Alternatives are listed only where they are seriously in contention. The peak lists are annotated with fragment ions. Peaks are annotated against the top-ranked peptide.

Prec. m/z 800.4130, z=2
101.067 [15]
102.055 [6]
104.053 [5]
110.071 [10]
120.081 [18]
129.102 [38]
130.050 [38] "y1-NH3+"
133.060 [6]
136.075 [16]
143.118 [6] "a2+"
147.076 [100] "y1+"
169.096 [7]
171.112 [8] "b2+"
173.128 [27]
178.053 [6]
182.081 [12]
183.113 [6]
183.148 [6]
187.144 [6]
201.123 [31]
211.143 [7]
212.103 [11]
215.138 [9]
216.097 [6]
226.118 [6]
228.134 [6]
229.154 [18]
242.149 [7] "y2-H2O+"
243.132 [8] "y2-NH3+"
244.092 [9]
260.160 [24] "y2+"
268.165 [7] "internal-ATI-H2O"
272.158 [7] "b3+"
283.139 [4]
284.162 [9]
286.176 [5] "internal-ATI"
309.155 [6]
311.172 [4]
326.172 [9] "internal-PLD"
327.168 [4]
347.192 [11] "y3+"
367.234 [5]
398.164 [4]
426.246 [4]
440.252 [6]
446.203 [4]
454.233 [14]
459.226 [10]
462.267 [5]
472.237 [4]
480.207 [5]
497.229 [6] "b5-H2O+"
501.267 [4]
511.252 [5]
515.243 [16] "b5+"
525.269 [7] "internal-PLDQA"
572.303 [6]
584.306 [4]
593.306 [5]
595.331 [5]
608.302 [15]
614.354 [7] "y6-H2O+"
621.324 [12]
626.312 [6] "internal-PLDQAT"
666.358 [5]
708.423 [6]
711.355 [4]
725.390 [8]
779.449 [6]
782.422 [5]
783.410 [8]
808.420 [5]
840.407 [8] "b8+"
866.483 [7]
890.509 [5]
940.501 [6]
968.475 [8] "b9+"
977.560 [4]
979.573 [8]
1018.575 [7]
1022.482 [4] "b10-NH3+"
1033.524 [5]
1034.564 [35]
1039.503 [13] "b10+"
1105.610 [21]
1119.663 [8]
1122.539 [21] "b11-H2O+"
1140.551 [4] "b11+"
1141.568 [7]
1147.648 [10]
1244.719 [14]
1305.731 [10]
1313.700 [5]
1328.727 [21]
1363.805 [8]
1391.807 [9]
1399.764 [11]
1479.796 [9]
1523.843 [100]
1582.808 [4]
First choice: LGTDQPLDQATISLQ 0.99
Theoretical neutral mass: 1598.8152 Da
Share of listed intensity explained: 29%
Bonds covered: 10 of 14
Protein match: Calponin-1 (Cnn1, Q08091)
Species: Mus musculus
Observed mass: 1598.811 Da
Stretches of unproven order: L1-G2, D4-Q5, P6-D8

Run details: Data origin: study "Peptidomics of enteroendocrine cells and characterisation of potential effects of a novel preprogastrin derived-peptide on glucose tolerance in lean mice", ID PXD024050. Biological source: Mus musculus. The peptides went into the measurement without being digested by a protease. Data acquired on Q Exactive.